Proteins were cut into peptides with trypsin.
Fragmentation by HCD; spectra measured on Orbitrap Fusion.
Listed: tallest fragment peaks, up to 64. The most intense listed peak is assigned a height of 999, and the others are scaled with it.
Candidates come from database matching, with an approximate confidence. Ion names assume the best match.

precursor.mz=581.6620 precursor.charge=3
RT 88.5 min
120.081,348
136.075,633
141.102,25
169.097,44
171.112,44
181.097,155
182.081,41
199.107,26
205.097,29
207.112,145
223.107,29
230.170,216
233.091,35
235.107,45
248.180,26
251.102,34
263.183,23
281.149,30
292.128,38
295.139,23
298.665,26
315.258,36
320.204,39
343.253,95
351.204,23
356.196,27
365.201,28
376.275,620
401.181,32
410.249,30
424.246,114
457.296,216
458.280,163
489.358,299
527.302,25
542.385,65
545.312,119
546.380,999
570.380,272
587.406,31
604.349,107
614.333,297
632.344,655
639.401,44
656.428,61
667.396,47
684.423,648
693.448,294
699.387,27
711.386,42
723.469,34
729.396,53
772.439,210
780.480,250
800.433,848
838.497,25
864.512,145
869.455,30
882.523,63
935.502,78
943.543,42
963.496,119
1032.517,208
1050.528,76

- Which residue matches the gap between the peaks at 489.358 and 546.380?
  With a residue mass of 57.021, glycine (G) matches the gap of 57.022.

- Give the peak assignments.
  immonium F at 120.081 | immonium Y at 136.075 | internal-PA-28 at 141.102 | internal-PA at 169.097 | internal-GL at 171.112 | internal-FG at 205.097 | internal-AY-28 at 207.112 | internal-YS-28 at 223.107 | whole tag at 230.170 | internal-YS-18 at 233.091 | internal-AY at 235.107 | internal-YS at 251.102 | internal-SFG at 292.128 | a1 at 315.258 | b1 at 343.253 | y1 at 376.275 | b2 at 458.280 | y2 at 489.358 | b3-18 at 527.302 | b3 at 545.312 | y3 at 546.380 | a4 at 604.349 | b4-18 at 614.333 | b4 at 632.344 | y4 at 693.448 | b5-18 at 711.386 | b5 at 729.396 | a6 at 772.439 | y5 at 780.480 | b6 at 800.433 | a7 at 935.502 | y6 at 943.543 | b7 at 963.496 | b8-18 at 1032.517 | b8 at 1050.528

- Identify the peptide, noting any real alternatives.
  {"(tmt)-LDSSPAYSFGLK(tmt)": "99%"}